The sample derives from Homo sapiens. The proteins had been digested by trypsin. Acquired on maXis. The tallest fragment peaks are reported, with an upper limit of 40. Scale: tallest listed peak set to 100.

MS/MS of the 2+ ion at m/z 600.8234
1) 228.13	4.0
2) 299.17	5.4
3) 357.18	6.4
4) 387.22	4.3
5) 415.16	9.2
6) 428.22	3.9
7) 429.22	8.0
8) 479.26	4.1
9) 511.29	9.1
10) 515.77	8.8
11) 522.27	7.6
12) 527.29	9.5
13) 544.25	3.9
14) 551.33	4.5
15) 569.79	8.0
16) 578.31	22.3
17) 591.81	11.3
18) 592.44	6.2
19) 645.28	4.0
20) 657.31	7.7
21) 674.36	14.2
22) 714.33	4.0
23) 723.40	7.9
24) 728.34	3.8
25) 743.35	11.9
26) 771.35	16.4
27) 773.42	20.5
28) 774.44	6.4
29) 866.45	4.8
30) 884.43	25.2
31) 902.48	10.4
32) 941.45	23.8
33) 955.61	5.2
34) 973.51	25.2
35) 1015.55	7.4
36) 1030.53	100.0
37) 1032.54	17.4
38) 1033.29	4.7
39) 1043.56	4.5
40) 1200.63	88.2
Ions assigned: 511.29 [y4] | 674.36 [y5] | 773.42 [y6] | 387.22 [y6 2+] | 902.48 [y7] | 973.51 [y8] | 1030.53 [y9] | 515.77 [y9 2+] | 228.13 [b2] | 299.17 [b3] | 428.22 [b4] | 527.29 [b5] | 941.45 [b8] | 591.81 [p-H2O 2+] | 1200.63 [p] | 357.18 [internal GAEV]
First choice: [Carbamidomethyl]-IGAEVYHNLK, 0.80